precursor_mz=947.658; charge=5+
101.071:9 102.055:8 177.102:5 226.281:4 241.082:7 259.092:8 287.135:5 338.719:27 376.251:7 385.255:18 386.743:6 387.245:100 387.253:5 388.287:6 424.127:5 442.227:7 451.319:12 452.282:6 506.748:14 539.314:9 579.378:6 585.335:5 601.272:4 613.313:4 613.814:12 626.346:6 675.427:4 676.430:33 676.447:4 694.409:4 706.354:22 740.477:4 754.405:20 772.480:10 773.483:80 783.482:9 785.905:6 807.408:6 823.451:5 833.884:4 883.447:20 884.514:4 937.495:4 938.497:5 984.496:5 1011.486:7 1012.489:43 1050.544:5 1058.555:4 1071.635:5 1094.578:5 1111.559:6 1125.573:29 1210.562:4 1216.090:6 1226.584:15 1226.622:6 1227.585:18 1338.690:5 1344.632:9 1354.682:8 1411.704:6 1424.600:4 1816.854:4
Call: (+304.21)-AYSQEEITQGFEETGDTLY(+79.97)APYSTHFQLQNQPPQK(+304.21) (75%); (+304.21)-AYSQEEITQGFEETGDTLYAPY(+79.97)STHFQLQNQPPQK(+304.21) (20%)
From protein: Retinoic acid-induced protein 3 (GPRC5A, Q8NFJ5); Location: 299-333; Species: Homo sapiens
Peaks accounted for (best match):
101.071 9 Imm-Q
102.055 8 Imm-E
177.102 5 ?
226.281 4 ?
241.082 7 internal EE-H2O
259.092 8 internal EE
287.135 5 internal TQG
338.719 27 y3++
376.251 7 b1
385.255 18 ?
386.743 6 ?
387.245 100 y4++
387.253 5 ?
388.287 6 ?
424.127 5 ?
442.227 7 ?
451.319 12 y1
452.282 6 ?
506.748 14 ?
539.314 9 b2
579.378 6 y2
585.335 5 ?
601.272 4 ?
613.313 4 ?
613.814 12 ?
626.346 6 b3
675.427 4 ?
676.430 33 y3
676.447 4 ?
694.409 4 ?
706.354 22 ?
740.477 4 ?
754.405 20 b4
772.480 10 ?
773.483 80 y4
783.482 9 ?
785.905 6 ?
807.408 6 ?
823.451 5 ?
833.884 4 ?
883.447 20 b5
884.514 4 y5-NH3
937.495 4 ?
938.497 5 ?
984.496 5 a6
1011.486 7 ?
1012.489 43 b6
1050.544 5 y15-NH3++
1058.555 4 ?
1071.635 5 ?
1094.578 5 y16++
1111.559 6 ?
1125.573 29 b7
1210.562 4 ?
1216.090 6 y17++
1226.584 15 ?
1226.622 6 b8
1227.585 18 ?
1338.690 5 ?
1344.632 9 ?
1354.682 8 b9
1411.704 6 b10
1424.600 4 ?
1816.854 4 b13

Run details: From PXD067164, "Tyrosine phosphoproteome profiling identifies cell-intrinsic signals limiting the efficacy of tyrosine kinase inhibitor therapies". Sample origin: Homo sapiens. Enzyme: trypsin. The mass spectrometer used was Orbitrap Exploris 480, with HCD as the fragmentation method.